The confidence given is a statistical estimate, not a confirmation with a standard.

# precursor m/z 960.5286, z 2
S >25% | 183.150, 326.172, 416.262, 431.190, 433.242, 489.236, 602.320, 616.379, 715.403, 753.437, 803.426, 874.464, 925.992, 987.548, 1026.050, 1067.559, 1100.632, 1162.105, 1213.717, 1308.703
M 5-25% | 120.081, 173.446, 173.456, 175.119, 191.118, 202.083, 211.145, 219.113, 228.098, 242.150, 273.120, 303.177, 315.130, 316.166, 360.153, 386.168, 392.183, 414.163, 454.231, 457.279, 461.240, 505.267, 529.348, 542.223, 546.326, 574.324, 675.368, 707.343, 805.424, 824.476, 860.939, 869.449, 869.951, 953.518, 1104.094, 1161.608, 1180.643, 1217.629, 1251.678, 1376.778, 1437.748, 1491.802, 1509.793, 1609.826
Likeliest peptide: FAPIDYILIAQELNTAK
Estimated probability: 0.99
Calculated mass: 1919.0404 Da
Share of listed intensity explained: 46%
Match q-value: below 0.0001
Order not fixed by the main ion series: F1-A2, N14-K17
Ions assigned:
m/z 120.081: Imm-F
m/z 191.118: a2
m/z 219.113: b2
m/z 316.166: b3
m/z 326.172: internal PID
m/z 392.183: internal IDY
m/z 433.242: y4
m/z 489.236: internal PIDY
m/z 505.267: internal IDYI
m/z 546.326: y5
m/z 602.320: internal PIDYI
m/z 675.368: y6
m/z 707.343: b6
m/z 715.403: internal PIDYIL
m/z 803.426: y7
m/z 874.464: y8
m/z 987.548: y9
m/z 1100.632: y10
m/z 1213.717: y11
m/z 1376.778: y12
m/z 1491.802: y13

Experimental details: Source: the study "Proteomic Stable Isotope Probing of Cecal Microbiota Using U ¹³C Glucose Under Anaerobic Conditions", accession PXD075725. Sample details: organism: mouse cecal microbiota; treatment: 100% U-13C glucose labelling; medium: deoxygenated M9 medium with 0.3 g/L sodium thioglycolate; setting: anaerobic incubation. Digestion was done with trypsin. How were the spectra acquired? On Orbitrap Fusion Lumos, using HCD.